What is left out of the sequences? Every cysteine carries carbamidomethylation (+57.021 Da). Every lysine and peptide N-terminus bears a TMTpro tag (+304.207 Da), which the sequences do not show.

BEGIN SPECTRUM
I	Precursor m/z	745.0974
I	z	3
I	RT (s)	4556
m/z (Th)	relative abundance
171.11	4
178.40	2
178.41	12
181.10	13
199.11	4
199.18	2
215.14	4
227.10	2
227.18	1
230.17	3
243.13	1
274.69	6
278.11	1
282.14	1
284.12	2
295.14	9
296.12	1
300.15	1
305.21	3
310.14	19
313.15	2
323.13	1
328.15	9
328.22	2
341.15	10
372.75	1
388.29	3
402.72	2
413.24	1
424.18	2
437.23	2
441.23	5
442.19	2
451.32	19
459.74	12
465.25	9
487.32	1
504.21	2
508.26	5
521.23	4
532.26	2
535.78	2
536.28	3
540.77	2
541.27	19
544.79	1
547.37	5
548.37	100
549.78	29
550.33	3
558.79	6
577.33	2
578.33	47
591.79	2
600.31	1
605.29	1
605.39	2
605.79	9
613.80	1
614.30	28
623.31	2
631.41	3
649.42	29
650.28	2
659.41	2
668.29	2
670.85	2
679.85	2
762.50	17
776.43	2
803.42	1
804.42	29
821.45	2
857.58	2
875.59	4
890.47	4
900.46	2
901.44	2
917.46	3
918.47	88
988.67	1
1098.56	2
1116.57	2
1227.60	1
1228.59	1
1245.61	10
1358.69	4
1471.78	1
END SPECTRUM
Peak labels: 171.11 -> int(PT-CO), 181.10 -> int(PT-H2O), 199.11 -> int(PT), 199.18 -> int(LL-CO), 215.14 -> int(LT), 227.10 -> int(PE), 227.18 -> int(LL), 243.13 -> int(EL), 274.69 -> y2 2+, 295.14 -> int(NPT-H2O), 305.21 -> cleaved tag, 310.14 -> int(PTE-H2O), 313.15 -> int(NPT), 323.13 -> int(PEN-H2O), 328.15 -> int(PTE), 328.22 -> int(LLT), 341.15 -> int(PEN), 372.75 -> y4-H2O 2+, 441.23 -> int(PTEL), 442.19 -> int(ENPT), 451.32 -> y1, 465.25 -> b1, 548.37 -> y2, 550.33 -> a2, 578.33 -> b2, 631.41 -> y3-H2O, 649.42 -> y3, 668.29 -> int(PENPTE), 762.50 -> y4, 776.43 -> a4, 804.42 -> b4, 857.58 -> y5-H2O, 875.59 -> y5, 890.47 -> a5, 900.46 -> b5-H2O, 901.44 -> b5-NH3, 918.47 -> b5, 988.67 -> y6, 1098.56 -> b7-H2O, 1116.57 -> b7, 1227.60 -> b8-H2O, 1228.59 -> b8-NH3, 1245.61 -> b8, 1358.69 -> b9, 1471.78 -> b10
What it could be:
1. CLPENPTELLLTPK	secure, 99%
Monoisotopic mass: 2232.2685 Da
Precursor mass error: +0.8 ppm
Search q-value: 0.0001
Protein: E3 ubiquitin-protein ligase RNF182 (RNF182, Q8N6D2)
Residues: 100-113
Order not shown by the fragments: P3-E4, P6-T7

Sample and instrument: The sample under study is from Homo sapiens. Digest: trypsin. Measured on Orbitrap Fusion Lumos (HCD).